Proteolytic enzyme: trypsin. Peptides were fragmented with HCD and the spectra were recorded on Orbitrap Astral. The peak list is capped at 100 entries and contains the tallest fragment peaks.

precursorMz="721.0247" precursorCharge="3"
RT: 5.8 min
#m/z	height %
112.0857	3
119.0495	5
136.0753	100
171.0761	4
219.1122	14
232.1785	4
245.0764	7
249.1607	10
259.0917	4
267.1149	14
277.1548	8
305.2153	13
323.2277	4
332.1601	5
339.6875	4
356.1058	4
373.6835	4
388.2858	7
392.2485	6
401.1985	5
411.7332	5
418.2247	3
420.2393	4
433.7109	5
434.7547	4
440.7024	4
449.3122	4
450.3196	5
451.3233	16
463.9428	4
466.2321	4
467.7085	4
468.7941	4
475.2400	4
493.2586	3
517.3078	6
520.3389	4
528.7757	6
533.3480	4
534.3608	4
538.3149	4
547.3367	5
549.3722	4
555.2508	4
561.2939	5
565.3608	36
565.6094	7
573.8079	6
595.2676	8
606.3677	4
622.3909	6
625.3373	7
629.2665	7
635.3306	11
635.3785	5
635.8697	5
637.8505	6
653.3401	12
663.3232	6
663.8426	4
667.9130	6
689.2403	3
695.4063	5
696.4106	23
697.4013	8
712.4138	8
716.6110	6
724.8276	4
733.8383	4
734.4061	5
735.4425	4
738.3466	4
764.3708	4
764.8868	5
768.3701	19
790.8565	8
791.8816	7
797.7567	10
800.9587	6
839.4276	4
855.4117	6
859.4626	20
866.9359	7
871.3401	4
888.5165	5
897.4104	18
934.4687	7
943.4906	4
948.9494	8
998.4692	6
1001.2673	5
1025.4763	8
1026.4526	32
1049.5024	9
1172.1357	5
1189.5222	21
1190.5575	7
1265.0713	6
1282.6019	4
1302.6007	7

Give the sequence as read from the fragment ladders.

The 3+ precursor at m/z 721.0247 corresponds to a neutral mass of 2160.052 Da.

Reading the y ions from the C-terminus, with water plus a proton (19.018) as the start:
y1 451.3233: +432.3055 = K(+304.21)
y2 565.3608: +114.0375 = N
y3 696.4106: +131.0498 = M
y4 859.4626: +163.0520 = Y
Delta (MH+ - last y): 1301.60 = a stretch that the mass alone does not identify

b ladder as read from the N-terminus, with a proton (1.007) as the base:
b1 392.2485: +391.2412 = S with the terminal +304.21
b(n) 653.3401: +261.0916 = a gap that fits C(+57.02) + T, or F + N, or M(+15.99) + N (order open)
b(n) 768.3701: +115.0300 = D
b(n) 897.4104: +129.0403 = E
b(n) 1026.4526: +129.0422 = E
b(n) 1189.5222: +163.0696 = Y
b(n) 1302.6007: +113.0785 = L/I

Sequence with mass gaps: (tmtpro)-S[gap 261.0916]DEEYLYMNK(tmtpro). Mass does not tell L from I, so L stands for either.

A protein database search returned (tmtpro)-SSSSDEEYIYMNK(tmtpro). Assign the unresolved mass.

261.0916 Da is SSS, whose residues add up to 261.096.
Calculated mass 2160.054 Da; observed 2160.052 Da.

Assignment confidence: firm, 99%
Fragment assignments:
136.0753 imm Y
245.0764 int DE
249.1607 int YI-CO
259.0917 int EE
277.1548 int YI
305.2153 whole tag
392.2485 b1
451.3233 y1
538.3149 a3
565.3608 y2
635.3306 b4-H2O
653.3401 b4
696.4106 y3
768.3701 b5
859.4626 y4
897.4104 b6
1026.4526 b7
1189.5222 b8
1302.6007 b9